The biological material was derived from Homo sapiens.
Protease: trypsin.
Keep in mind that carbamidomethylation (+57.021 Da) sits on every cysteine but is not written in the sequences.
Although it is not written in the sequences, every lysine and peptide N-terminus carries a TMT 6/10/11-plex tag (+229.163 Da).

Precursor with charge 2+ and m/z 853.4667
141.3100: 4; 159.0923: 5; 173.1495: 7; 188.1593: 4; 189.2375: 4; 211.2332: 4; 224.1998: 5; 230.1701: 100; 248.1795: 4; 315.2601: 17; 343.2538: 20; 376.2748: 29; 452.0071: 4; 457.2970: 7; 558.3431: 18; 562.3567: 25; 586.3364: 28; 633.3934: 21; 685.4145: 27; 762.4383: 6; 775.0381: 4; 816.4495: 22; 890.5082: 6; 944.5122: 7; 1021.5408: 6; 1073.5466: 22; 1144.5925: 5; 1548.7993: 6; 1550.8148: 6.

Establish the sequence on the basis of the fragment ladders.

Converting the precursor at m/z 853.4667 (2+) to neutral mass gives 1704.919 Da.

Beginning at water plus a proton (19.018), read the y ions from the C-terminus:
y1 376.2748: +357.2570 = K(+229.16)
y2 562.3567: +186.0819 = W
y3 633.3934: +71.0367 = A
y4 762.4383: +129.0449 = E
y5 890.5082: +128.0699 = Q
y6 1021.5408: +131.0326 = M
From the final y ion to the whole peptide (MH+): 684.39 = unidentified residues

b-ion ladder, read starting at the N-terminus, from a single proton (1.007):
b1 343.2538: +342.2465 = L/I with the terminal +229.16
b2 457.2970: +114.0432 = N
b3 586.3364: +129.0394 = E
b4 685.4145: +99.0781 = V
b5 816.4495: +131.0350 = M
b6 944.5122: +128.0627 = Q
b7 1073.5466: +129.0344 = E
b8 1144.5925: +71.0459 = A
Whole peptide (MH+, less water) minus the last b ion: 543.32 = possibly K(+229.16) + W (order not shown)

LNEVMQEAWK, calculated mass 1704.927 Da, is the peptide that was matched. Telling L from I takes more than these masses.

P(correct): 90%
Assigned peaks: 376.2748: y1 +K, 562.3567: y2 +W, 633.3934: y3 +A, 762.4383: y4 +E, 890.5082: y5 +Q, 1021.5408: y6 +M, 343.2538: b1 +L, 457.2970: b2 +N, 586.3364: b3 +E, 685.4145: b4 +V, 816.4495: b5 +M, 944.5122: b6 +Q, 1073.5466: b7 +E, 1144.5925: b8 +A, 315.2601: a1, 558.3431: a3, 159.0923: imm W, 230.1701: tag ion